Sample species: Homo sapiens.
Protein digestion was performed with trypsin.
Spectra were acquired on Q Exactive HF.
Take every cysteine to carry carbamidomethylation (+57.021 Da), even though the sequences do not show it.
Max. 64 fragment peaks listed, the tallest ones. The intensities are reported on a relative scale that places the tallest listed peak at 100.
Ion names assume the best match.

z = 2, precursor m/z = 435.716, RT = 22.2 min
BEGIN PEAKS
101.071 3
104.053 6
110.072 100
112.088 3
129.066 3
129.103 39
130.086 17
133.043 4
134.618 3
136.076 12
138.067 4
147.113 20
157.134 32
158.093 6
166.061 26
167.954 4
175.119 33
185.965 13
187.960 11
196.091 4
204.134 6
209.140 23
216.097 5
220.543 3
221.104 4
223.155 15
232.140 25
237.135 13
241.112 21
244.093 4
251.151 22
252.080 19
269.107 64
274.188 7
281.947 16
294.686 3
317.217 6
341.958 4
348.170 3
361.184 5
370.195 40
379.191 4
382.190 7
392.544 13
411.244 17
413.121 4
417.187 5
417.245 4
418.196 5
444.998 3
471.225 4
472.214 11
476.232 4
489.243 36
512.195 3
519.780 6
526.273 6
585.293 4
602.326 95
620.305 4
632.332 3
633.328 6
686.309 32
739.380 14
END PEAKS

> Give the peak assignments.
{"175.119": "y1", "232.140": "y2", "361.184": "y3", "489.243": "y4", "602.326": "y5", "739.380": "y6", "370.195": "y6^2", "269.107": "b2", "382.190": "b3", "158.093": "y1-NH3", "471.225": "y4-H2O", "472.214": "y4-NH3", "585.293": "y5-NH3", "241.112": "a2", "223.155": "int HL-CO", "251.151": "int HL", "101.071": "Q immonium", "104.053": "M immonium", "110.072": "H immonium", "112.088": "R-NH3 immonium"}

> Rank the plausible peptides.
MHLQEGR (confidence 99%)

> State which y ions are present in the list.
y1, y2, y3, y4, y5 and y6.

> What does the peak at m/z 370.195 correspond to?
Peak m/z 370.195 -> y6^2: the last 6 residues (HLQEGR), charge 2+.

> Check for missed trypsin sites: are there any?
Missed cleavages: none.